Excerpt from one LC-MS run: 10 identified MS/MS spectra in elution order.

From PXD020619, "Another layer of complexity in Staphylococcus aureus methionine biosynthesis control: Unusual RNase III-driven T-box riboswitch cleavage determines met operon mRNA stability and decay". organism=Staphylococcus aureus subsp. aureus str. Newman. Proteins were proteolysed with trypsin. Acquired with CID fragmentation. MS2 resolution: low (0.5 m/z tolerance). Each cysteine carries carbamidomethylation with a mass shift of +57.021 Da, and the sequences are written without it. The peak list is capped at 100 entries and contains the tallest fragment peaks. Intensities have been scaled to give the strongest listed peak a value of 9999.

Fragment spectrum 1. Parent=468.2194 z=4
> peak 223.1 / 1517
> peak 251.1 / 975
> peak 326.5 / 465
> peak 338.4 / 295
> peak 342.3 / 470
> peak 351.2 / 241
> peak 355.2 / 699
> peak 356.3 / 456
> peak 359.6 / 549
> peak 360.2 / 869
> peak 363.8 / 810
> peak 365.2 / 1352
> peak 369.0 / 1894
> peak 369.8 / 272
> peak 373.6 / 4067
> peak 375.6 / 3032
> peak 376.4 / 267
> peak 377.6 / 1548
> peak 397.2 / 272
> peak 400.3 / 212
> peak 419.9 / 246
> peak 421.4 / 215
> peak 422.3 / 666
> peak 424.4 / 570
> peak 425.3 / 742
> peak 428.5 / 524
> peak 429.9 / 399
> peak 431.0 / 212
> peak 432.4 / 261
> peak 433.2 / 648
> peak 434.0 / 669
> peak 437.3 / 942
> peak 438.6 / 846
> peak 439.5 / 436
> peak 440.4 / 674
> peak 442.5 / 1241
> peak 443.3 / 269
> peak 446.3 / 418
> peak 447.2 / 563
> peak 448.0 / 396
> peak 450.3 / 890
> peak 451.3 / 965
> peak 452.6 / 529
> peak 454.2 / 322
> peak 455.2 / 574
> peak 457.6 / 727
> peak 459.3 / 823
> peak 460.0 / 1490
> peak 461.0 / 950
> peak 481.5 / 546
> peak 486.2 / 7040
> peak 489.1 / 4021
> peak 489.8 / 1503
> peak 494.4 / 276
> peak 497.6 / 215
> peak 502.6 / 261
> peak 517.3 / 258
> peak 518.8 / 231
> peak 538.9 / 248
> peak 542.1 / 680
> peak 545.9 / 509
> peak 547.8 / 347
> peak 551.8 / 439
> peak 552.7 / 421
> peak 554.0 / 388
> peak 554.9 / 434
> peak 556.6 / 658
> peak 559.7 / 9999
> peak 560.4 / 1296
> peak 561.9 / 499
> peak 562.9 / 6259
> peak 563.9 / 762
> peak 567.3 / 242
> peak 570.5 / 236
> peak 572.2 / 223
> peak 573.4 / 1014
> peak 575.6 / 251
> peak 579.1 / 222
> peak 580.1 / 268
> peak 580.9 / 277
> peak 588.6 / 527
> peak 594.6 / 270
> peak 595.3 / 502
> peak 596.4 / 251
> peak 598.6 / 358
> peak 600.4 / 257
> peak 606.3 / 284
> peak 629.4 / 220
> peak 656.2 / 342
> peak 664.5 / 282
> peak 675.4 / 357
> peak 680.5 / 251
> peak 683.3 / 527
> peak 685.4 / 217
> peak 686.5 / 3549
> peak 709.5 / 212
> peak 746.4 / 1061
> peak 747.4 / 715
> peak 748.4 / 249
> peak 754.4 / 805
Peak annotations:
- 373.6: b7(2+)
- 375.6: y10(3+)
- 446.3: b4
- 489.1: y9(2+)
- 560.4: b5
- 562.9: y10(2+)
- 573.4: y5
- 675.4: b6
- 686.5: y6
- 746.4: b7
Interpretation: TKTDNDAFGAYLHM[Oxidation]GGR
Est. probability: 98%
Share of listed intensity explained: 28%
Taxon: Staphylococcus aureus

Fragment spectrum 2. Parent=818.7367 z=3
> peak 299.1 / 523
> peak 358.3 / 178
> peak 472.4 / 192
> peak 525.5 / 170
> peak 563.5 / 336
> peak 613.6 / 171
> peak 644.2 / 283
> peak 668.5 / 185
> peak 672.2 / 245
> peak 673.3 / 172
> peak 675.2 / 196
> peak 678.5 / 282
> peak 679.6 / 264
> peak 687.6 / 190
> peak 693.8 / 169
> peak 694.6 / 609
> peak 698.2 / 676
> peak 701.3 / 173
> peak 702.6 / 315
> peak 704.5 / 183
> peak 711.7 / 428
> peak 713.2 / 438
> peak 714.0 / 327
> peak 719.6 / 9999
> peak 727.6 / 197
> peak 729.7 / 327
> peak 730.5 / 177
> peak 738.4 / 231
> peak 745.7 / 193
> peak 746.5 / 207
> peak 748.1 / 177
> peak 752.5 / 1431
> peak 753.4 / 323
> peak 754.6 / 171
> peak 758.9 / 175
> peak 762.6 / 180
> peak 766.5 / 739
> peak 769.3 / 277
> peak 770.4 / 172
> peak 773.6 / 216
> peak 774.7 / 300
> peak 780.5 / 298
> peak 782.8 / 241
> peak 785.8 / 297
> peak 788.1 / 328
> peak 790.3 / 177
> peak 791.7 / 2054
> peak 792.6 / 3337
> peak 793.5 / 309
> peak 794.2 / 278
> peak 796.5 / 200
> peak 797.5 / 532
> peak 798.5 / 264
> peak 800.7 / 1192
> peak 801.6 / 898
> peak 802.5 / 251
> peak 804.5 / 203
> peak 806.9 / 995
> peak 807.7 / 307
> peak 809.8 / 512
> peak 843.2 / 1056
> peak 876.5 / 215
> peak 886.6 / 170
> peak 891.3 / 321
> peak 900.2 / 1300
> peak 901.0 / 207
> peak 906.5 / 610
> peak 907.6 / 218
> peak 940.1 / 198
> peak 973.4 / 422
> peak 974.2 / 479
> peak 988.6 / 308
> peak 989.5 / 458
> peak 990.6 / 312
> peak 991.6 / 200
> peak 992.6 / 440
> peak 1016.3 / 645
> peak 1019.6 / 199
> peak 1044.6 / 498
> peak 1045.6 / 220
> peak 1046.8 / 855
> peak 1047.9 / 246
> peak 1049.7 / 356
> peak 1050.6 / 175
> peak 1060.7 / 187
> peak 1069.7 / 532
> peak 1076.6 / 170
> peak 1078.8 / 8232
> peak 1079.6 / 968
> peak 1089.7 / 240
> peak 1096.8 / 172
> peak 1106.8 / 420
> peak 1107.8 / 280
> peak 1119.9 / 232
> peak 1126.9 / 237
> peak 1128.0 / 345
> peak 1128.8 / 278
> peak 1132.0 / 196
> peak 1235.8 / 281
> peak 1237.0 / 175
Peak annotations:
- 694.6: y13(2+)
- 719.6: y20(3+)
- 752.5: y21(3+) or b7-H2O
- 843.2: y16(2+)
- 900.2: y17(2+)
- 973.4: y18(2+)
- 1044.6: y10
- 1045.6: y10 isotope
- 1078.8: y20(2+)
- 1128.0: y21(2+)
Interpretation: QAVPLM[Oxidation]NPEAPFVGTGM[Oxidation]EHVAAR
Est. probability: 95%
Share of listed intensity explained: 42%
Taxon: Staphylococcus aureus

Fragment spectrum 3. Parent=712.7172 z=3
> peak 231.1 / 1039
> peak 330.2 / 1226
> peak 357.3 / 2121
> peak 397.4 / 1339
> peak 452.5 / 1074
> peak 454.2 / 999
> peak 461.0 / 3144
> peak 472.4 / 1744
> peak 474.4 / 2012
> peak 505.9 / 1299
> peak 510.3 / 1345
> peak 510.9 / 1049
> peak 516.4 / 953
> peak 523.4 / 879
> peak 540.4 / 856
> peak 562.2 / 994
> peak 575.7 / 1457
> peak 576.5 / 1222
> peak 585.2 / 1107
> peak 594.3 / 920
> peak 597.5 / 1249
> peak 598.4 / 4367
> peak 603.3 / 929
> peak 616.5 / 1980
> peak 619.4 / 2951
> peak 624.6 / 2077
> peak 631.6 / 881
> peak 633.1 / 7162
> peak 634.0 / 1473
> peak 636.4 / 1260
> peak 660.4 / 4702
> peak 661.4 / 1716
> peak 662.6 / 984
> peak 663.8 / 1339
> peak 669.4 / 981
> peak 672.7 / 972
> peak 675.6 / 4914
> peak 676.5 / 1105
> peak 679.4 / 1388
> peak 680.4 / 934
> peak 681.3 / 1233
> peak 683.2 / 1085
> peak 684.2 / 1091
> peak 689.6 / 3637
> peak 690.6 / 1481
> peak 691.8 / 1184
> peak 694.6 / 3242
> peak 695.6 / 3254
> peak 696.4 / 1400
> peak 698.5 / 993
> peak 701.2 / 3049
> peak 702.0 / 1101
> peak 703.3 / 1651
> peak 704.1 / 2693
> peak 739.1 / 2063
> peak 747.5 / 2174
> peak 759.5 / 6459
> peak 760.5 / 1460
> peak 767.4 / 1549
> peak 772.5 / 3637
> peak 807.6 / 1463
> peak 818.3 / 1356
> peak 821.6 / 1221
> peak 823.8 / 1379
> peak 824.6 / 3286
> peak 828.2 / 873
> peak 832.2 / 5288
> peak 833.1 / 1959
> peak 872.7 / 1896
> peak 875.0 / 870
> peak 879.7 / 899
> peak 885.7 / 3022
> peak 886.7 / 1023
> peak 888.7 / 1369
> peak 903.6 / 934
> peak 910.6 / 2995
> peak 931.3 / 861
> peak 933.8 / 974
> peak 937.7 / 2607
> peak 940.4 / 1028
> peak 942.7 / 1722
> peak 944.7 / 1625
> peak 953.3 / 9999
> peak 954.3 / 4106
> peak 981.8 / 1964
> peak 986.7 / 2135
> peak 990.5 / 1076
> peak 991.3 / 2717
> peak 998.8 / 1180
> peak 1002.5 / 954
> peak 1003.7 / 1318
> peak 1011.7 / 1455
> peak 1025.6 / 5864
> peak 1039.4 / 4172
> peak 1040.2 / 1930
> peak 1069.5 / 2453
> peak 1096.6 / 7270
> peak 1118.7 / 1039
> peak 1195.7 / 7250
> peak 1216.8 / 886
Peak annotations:
- 461.0: b8(2+)
- 474.4: y4
- 510.3: b9(2+)
- 603.3: y5
- 633.1: b11(2+)
- 660.4: y6
- 661.4: y6 isotope
- 689.6: b12(2+)
- 739.1: b13(2+)
- 759.5: y7
- 760.5: y7 isotope
- 767.4: b14(2+)
- 832.2: b15(2+)
- 888.7: b16(2+)
- 953.3: b17(2+)
- 990.5: y18(2+)
Interpretation: RPRPNVAEVMNIVGEIEGR
Est. probability: 99%
Share of listed intensity explained: 26%
Taxon: Staphylococcus aureus

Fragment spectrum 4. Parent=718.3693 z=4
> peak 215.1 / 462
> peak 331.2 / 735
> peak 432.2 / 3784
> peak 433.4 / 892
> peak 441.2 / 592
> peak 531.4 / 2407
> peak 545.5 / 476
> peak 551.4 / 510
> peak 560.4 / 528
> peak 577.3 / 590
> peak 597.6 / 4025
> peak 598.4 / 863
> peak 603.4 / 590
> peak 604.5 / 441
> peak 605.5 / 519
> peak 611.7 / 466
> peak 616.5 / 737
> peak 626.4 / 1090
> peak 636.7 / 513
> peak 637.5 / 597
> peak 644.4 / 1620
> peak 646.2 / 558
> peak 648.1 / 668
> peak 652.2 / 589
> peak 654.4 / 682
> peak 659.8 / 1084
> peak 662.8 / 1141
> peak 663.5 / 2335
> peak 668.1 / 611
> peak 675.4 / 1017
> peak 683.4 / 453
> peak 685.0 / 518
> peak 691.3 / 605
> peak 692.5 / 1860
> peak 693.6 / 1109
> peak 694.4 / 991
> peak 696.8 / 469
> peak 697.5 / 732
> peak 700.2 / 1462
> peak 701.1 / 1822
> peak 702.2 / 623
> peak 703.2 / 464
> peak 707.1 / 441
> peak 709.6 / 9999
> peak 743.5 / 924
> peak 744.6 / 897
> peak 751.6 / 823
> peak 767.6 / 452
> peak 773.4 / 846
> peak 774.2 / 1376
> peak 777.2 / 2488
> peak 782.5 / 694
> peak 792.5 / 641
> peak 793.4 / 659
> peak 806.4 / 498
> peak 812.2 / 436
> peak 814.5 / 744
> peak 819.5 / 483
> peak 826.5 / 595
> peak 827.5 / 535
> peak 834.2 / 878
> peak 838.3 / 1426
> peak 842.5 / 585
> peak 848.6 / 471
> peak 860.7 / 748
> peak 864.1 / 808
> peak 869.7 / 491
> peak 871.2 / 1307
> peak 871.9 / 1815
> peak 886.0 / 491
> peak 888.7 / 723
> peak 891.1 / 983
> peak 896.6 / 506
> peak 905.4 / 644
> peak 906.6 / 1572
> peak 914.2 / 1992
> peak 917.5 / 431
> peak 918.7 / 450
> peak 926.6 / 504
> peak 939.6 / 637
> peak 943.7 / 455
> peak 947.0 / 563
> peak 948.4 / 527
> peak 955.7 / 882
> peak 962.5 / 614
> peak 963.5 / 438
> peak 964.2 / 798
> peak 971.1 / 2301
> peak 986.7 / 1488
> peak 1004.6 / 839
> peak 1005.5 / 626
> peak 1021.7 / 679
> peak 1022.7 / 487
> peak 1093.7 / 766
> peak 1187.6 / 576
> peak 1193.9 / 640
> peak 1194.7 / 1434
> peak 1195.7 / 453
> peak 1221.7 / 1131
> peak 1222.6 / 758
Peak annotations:
- 626.4: y6-NH3 or b6-H2O
- 644.4: b6
- 662.8: y13(2+)
- 709.6: b13(2+)
- 774.2: b14(2+)
- 777.2: y15(2+)
- 814.5: b8
- 826.5: y16(2+)
- 842.5: y8
- 891.1: y17(2+) or y25(3+)
- 939.6: y9
- 955.7: y18-H2O(2+)
Interpretation: SLEEGQAVEFEVVEGDRGPQAANVVKL
Est. probability: 90%
Share of listed intensity explained: 22%
Taxon: Staphylococcus aureus

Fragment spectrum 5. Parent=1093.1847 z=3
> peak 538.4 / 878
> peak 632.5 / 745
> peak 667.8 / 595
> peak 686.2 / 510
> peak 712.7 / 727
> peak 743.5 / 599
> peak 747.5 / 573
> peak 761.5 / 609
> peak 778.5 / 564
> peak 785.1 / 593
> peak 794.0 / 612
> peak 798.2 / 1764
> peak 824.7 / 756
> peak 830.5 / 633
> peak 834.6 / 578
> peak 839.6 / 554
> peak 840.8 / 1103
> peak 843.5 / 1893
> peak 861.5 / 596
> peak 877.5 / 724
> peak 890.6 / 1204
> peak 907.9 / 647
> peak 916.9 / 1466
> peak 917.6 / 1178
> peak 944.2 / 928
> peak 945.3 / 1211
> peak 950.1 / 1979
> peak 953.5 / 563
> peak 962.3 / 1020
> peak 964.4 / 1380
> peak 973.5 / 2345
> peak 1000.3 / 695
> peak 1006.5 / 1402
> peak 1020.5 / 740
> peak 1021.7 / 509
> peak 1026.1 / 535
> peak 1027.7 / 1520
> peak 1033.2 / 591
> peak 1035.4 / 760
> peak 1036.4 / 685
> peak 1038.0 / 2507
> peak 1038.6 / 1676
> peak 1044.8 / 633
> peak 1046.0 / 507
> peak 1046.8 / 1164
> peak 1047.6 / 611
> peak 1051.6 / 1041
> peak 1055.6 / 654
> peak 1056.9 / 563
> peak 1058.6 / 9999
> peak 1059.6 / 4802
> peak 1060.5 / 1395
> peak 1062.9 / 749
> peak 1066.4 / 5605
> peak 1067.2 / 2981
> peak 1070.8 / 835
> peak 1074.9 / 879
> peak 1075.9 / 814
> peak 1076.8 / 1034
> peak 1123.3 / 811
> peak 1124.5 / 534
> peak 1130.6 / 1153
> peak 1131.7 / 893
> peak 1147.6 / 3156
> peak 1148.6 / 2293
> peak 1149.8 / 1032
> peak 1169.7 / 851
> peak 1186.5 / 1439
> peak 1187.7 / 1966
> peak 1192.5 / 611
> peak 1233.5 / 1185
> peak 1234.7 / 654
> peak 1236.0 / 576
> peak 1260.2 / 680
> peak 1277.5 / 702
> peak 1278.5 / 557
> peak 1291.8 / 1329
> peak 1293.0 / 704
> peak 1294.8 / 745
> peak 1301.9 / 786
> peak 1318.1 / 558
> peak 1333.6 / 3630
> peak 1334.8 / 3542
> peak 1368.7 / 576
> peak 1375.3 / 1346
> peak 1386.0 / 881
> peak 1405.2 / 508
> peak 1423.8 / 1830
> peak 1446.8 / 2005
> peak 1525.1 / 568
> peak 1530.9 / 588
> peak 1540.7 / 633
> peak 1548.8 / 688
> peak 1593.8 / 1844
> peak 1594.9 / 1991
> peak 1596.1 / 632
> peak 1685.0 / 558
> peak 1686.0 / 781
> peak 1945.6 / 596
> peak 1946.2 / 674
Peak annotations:
- 632.5: y7
- 761.5: y8
- 778.5: b6
- 890.6: y9
- 916.9: b16(2+)
- 953.5: y18(2+)
- 1006.5: a9
- 1046.8: b18(2+)
- 1058.6: y11
- 1059.6: y11 isotope
- 1066.4: y20(2+)
- 1130.6: b10-NH3
- 1131.7: b10-NH3 isotope
- 1147.6: b10
- 1148.6: b10 isotope
- 1186.5: y12
- 1333.6: y13
- 1334.8: y13 isotope
- 1446.8: y14
- 1593.8: y15
- 1594.9: y15 isotope
- 1685.0: b15
Interpretation: CKDMQDAGQLPQNVVFIFQPAEETGGGANR
Est. probability: 90%
Share of listed intensity explained: 41%
Taxon: Staphylococcus aureus

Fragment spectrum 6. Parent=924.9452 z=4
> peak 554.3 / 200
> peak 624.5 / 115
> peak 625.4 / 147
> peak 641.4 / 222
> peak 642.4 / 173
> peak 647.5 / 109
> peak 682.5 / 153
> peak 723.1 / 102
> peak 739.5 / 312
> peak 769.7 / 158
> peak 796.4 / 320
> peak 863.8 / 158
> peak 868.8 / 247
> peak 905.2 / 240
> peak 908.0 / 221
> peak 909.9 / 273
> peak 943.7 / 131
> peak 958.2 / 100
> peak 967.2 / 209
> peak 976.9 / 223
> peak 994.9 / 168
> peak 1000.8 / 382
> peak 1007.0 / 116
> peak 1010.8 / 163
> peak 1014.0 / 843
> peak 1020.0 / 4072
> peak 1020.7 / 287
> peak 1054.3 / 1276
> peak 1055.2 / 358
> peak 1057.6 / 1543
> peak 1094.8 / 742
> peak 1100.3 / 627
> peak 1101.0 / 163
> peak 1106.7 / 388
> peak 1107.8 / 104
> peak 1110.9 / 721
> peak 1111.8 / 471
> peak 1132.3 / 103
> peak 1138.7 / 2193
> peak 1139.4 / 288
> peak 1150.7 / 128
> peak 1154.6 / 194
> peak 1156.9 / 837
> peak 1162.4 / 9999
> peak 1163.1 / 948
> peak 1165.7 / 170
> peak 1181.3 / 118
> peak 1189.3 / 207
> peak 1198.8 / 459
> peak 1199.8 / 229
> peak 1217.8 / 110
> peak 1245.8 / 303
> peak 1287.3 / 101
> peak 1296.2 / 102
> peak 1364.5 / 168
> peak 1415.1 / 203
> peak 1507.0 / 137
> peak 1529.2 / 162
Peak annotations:
- 641.4: b6
- 739.5: b15(2+)
- 967.2: y16(2+)
- 976.9: y26(3+)
- 1000.8: y27(3+)
- 1020.0: y28(3+)
- 1054.3: y18(2+)
- 1057.6: y29(3+)
- 1106.7: y9
- 1107.8: y9 isotope
- 1110.9: y19(2+)
- 1162.4: y32(3+)
- 1245.8: y22(2+)
Interpretation: NVADQIGATTHVGNVLSSDTFYNADPTFNDAWKK
Est. probability: 90%
Share of listed intensity explained: 59%
Taxon: Staphylococcus aureus

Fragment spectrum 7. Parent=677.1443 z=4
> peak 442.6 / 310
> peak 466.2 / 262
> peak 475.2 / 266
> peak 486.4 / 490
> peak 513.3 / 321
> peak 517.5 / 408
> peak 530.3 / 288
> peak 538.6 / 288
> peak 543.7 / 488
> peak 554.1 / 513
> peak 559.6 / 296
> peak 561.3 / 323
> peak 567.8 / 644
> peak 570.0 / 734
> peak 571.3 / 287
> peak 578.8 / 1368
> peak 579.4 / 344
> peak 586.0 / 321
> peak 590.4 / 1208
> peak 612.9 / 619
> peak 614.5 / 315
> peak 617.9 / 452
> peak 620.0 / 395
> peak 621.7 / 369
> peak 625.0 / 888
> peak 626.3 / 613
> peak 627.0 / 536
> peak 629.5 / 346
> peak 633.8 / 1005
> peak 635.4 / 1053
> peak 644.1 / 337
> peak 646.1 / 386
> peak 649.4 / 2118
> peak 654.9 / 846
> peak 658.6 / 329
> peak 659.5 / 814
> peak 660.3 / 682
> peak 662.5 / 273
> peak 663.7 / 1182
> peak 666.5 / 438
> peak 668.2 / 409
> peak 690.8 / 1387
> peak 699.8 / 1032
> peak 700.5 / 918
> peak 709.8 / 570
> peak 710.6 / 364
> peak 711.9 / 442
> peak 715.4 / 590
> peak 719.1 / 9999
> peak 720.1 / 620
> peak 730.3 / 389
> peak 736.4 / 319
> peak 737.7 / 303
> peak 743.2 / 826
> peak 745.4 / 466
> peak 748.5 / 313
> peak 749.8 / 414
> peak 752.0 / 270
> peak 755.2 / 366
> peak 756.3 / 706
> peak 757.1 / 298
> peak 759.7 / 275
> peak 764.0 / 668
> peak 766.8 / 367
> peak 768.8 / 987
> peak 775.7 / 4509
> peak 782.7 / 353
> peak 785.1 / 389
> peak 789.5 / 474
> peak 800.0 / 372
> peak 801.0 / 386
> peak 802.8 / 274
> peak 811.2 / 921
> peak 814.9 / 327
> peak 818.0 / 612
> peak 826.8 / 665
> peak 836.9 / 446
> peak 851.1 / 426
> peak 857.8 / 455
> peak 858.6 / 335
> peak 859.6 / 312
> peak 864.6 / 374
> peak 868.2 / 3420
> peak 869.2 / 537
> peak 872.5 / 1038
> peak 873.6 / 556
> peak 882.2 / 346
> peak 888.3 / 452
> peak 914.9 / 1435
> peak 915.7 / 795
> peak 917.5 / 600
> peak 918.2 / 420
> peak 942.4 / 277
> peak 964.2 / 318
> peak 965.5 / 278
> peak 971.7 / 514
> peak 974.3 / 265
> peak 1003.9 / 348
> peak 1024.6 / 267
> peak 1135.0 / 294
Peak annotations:
- 578.8: b11(2+)
- 590.4: y11(2+)
- 633.8: y12(2+)
- 635.4: b12(2+)
- 654.9: b13-H2O(2+)
- 690.8: y13(2+)
- 700.5: y6
- 719.1: y14(2+)
- 775.7: y15(2+)
- 811.2: y16(2+)
- 868.2: y17(2+)
- 872.5: y8 or b8
- 971.7: b9
Interpretation: TKLVETSLVNAIGISVAHTALNLNVK
Est. probability: 99%
Share of listed intensity explained: 40%
Taxon: Staphylococcus aureus

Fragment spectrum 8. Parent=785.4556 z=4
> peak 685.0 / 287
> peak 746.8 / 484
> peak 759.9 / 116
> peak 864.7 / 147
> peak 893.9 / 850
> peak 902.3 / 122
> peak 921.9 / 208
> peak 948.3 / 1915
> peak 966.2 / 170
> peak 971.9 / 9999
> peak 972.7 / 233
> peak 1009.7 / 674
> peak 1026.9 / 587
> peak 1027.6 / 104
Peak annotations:
- 685.0: y19(3+)
- 893.9: y25(3+) or b25-H2O(3+)
- 948.3: y26(3+) or b18-H2O(2+)
- 971.9: y27(3+)
- 1026.9: y19(2+)
Interpretation: LLAYSQLLGKPITTELTAEALKDIIQAPK
Est. probability: 90%
Share of listed intensity explained: 86%
Taxon: Staphylococcus aureus

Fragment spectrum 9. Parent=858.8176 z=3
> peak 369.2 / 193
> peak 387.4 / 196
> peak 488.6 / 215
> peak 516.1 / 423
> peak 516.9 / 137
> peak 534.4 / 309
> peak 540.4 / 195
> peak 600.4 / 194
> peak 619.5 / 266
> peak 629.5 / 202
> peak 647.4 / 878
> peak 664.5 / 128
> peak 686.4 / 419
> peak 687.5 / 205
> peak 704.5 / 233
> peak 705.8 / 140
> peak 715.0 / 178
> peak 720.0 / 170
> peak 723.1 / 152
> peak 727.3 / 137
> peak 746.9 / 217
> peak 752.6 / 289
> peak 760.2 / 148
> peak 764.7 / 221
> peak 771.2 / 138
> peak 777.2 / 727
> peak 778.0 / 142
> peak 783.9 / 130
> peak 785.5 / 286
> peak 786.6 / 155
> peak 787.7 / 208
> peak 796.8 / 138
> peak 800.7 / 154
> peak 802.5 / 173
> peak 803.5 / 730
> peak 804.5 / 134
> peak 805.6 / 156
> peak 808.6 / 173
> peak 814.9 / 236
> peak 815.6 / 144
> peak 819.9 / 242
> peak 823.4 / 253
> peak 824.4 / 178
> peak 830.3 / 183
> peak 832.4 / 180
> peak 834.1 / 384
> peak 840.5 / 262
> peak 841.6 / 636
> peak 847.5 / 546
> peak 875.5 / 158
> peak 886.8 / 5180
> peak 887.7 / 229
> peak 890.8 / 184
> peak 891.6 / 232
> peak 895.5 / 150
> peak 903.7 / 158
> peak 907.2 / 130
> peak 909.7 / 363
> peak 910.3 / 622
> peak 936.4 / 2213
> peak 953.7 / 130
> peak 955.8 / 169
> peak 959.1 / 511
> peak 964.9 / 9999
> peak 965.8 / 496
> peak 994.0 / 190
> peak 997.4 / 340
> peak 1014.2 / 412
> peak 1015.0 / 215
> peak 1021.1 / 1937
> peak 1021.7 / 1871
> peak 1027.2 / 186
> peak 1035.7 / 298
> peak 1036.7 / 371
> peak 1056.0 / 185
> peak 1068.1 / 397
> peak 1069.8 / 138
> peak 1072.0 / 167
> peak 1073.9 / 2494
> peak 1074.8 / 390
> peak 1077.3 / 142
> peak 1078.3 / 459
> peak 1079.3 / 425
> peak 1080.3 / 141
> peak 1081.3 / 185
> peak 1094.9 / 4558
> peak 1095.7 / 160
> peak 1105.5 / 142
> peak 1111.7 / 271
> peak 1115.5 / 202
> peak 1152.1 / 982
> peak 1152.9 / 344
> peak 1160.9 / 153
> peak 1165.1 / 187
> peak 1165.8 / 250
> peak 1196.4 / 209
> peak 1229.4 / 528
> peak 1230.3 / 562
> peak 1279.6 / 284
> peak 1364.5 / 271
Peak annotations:
- 534.4: b5
- 647.4: b6
- 686.4: b7-H2O
- 687.5: b7-H2O isotope
- 704.5: b7
- 764.7: y14(2+)
- 785.5: b8-H2O
- 786.6: b8-H2O isotope
- 803.5: b8
- 804.5: b8 isotope
- 834.1: b16(2+)
- 886.8: y16(2+)
- 936.4: y17(2+)
- 964.9: y18(2+)
- 1021.1: y19(2+)
- 1094.9: y20(2+)
Interpretation: SADIFLGVPFNIASYALLTHLIAK
Est. probability: 90%
Share of listed intensity explained: 52%
Taxon: Staphylococcus aureus

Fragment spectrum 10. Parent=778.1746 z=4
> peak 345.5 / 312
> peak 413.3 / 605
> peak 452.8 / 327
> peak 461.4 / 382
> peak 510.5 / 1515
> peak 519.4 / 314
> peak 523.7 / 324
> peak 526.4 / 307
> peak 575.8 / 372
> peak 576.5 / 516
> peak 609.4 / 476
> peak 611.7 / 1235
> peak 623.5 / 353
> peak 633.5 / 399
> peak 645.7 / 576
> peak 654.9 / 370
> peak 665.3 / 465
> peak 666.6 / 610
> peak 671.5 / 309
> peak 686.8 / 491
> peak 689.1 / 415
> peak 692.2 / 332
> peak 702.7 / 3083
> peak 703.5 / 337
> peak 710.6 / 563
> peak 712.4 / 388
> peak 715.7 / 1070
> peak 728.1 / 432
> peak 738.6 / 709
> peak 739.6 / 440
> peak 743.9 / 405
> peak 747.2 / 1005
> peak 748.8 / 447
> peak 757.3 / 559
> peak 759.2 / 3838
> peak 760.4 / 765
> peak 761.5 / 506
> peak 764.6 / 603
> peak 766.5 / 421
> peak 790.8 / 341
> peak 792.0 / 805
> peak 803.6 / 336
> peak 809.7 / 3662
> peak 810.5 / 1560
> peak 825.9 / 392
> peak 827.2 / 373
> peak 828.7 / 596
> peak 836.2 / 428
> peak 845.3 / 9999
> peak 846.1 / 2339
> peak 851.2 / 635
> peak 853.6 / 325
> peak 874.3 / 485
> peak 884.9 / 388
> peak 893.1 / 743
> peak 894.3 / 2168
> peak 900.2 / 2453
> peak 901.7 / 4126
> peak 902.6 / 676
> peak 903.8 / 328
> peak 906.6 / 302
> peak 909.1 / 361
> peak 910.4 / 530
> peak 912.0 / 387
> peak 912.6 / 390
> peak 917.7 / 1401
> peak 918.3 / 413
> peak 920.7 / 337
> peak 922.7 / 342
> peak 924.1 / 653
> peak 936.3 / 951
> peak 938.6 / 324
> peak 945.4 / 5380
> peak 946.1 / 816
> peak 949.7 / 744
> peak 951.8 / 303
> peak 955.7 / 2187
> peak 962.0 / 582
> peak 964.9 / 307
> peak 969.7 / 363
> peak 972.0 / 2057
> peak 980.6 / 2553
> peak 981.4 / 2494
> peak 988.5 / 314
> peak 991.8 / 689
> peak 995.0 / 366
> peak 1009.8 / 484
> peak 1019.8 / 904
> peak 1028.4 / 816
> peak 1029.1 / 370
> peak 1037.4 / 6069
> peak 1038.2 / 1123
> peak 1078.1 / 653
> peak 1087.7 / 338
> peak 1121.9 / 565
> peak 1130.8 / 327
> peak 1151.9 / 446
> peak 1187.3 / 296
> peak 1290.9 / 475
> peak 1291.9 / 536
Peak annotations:
- 413.3: b4
- 510.5: b5
- 715.7: y13(2+)
- 747.2: b15(2+)
- 759.2: y14(2+)
- 809.7: y15(2+)
- 845.3: y16(2+)
- 900.2: y26(3+)
- 901.7: y17(2+)
- 938.6: b9
- 945.4: y18(2+)
- 980.6: y19(2+)
- 1019.8: b20(2+)
- 1028.4: y20-H2O(2+) or y20-NH3(2+)
- 1037.4: b10 or y20(2+)
Interpretation: VEIAPEVLSVIASIATSEVEGITGHFAELK
Est. probability: 90%
Share of listed intensity explained: 45%
Taxon: Staphylococcus aureus